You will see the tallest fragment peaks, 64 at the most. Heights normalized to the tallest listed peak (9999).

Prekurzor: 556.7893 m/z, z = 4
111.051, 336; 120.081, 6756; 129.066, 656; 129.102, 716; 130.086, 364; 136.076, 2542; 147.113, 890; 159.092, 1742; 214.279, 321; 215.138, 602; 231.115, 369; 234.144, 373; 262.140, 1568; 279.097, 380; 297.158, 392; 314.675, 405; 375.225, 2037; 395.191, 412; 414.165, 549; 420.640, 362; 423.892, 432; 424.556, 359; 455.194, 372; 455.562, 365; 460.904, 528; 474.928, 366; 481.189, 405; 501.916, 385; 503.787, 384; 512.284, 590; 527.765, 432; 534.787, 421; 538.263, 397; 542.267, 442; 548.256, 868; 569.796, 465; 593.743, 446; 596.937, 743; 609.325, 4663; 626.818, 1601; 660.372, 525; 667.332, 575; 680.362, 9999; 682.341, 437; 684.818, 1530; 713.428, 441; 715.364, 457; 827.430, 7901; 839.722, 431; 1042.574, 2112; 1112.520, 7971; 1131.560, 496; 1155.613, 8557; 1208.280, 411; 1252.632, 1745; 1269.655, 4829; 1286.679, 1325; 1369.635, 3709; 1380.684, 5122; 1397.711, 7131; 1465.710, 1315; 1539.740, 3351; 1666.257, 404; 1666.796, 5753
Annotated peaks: y(1) +K at 147.113; y(2) +D at 262.140; y(3) +I at 375.225; y(5) +SF at 609.325; y(6) +A at 680.362; y(7) +F at 827.430; b(9) at 1155.613; b(10) +N at 1269.655; b(10) 3+ at 423.892; b(11) +Q at 1397.711; y(1)-H2O at 129.102; y(1)-NH3 at 130.086; b(3)-NH3 at 455.194; b(8)-H2O 2+ at 512.284; b(9)-NH3 2+ at 569.796; b(10)-NH3 at 1252.632; b(10)-NH3 2+ at 626.818; b(11)-NH3 at 1380.684; imm(F) at 120.081
Peptide call: [Carbamidomethyl]-EREQIKSLNNQFASFIDK - doubtful, 15%; alternatively EREQIK[Carbamidomethyl]SLNNQFASFIDK - doubtful, 10%; alternatively E[Carbamidomethyl]REQIKSLNNQFASFIDK - doubtful, 5%; alternatively ERE[Carbamidomethyl]QIKSLNNQFASFIDK - doubtful, 5%
Positional isomers that this scan does not fully resolve.

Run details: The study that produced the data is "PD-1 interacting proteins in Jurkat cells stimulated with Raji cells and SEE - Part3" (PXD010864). Sample species: Homo sapiens. Protease: trypsin. The experiment used Orbitrap Fusion Lumos as its mass spectrometer. Where isotope peaks gave a fragment's charge, it was converted to its singly charged m/z.